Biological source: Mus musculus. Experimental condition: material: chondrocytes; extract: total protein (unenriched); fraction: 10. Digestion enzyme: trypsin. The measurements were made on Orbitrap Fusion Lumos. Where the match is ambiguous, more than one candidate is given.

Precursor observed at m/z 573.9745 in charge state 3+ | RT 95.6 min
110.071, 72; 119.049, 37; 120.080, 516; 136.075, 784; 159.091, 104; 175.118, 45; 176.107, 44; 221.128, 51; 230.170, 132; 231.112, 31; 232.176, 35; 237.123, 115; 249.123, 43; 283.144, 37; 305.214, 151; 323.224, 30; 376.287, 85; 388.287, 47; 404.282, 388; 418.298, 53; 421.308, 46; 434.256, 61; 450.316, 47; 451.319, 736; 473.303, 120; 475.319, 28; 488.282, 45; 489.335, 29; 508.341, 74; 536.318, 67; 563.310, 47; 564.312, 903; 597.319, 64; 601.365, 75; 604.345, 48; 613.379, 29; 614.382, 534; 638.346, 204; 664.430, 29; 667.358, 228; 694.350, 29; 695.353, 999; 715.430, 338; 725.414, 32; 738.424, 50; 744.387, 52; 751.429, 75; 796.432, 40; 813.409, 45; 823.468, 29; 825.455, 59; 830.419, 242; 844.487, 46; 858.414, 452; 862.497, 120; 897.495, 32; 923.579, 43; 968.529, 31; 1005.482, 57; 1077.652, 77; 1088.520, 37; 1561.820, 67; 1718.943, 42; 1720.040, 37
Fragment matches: 451.319 y1 | 614.382 y2 | 715.430 y3 | 862.497 y4 | 404.282 b1 | 564.312 b2 | 695.353 b3 | 858.414 b4 | 1005.482 b5 | 844.487 y4-H2O | 1088.520 b6-H2O | 376.287 a1 | 536.318 a2 | 667.358 a3 | 830.419 a4 | 221.128 int(FT-CO) | 231.112 int(FT-H2O) | 249.123 int(FT) | 120.080 imm(F) | 136.075 imm(Y) | 305.214 cleaved tag
Top candidate: [TMTpro]-VC[Carbamidomethyl]MYFTYK[TMTpro], high
PTMs: a TMTpro tag on the N-terminus, carbamidomethylation on C2 and a TMTpro tag on K8
Elemental formula: C68[13C]14H124N12[15N]4O19S2
Theoretical neutral mass: 1718.9021 Da
Precursor error: -0.3 ppm
Matched intensity: 74%
Cleavages seen: 7 of 7
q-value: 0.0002
From protein: Elongin-C (Eloc, P83940)
Location: 73-80
Organism: Mus musculus
Probable co-eluting peptide: [TMTpro]-FADLAASHLEALR, 3+, precursor 573.32. Ions: 175.118 y1 | 488.282 y4 | 601.365 y5 | 638.346 b3 | 738.424 y6 | 751.429 b4 | 825.455 y7